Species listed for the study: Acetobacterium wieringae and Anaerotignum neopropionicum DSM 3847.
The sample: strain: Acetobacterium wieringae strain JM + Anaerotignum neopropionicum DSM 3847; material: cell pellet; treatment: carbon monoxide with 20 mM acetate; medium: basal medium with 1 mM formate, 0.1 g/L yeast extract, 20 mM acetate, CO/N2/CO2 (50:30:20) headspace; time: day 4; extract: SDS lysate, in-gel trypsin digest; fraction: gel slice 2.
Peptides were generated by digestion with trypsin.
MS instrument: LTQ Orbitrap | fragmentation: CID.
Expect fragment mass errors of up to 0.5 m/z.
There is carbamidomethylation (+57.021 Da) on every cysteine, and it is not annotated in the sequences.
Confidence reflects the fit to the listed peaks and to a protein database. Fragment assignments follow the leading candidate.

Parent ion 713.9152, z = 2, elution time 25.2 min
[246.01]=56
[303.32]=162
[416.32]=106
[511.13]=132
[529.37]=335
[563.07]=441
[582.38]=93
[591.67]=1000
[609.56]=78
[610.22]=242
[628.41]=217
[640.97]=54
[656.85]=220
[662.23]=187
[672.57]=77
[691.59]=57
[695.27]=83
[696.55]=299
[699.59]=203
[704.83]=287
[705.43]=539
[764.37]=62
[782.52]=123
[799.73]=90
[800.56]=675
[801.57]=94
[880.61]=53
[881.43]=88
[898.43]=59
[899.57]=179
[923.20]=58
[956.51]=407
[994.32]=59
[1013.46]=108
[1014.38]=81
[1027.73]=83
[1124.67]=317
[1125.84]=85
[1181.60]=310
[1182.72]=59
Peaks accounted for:
ion	m/z
b2	246.01
y2	303.32
y3	416.32
b6-NH3	511.13
y4	529.37
y11++	563.07
y12-H2O++	582.38
y12++	591.67
b7-NH3	610.22
y5	628.41
b13++	640.97
y13++	656.85
y6	699.59
precursor-H2O++	704.83
y7-H2O or b9-NH3	782.52
y7	800.56
y7 isotope	801.57
b10-H2O	880.61
b10-NH3	881.43
b10	898.43
y8	899.57
y9	956.51
y10	1027.73
y11 or b12	1124.67
y12	1181.60
y12 isotope	1182.72
Proposed peptides:
1) NMGPAGVTAVIIRK, 0.99
Chemical formula: C62H111N19O17S
Matched intensity: 76%
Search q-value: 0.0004
From protein: Phosphoserine aminotransferase (serC, A0A5D0WNC9)
Taxon: Acetobacterium wieringae
Observed mass: 1425.816 Da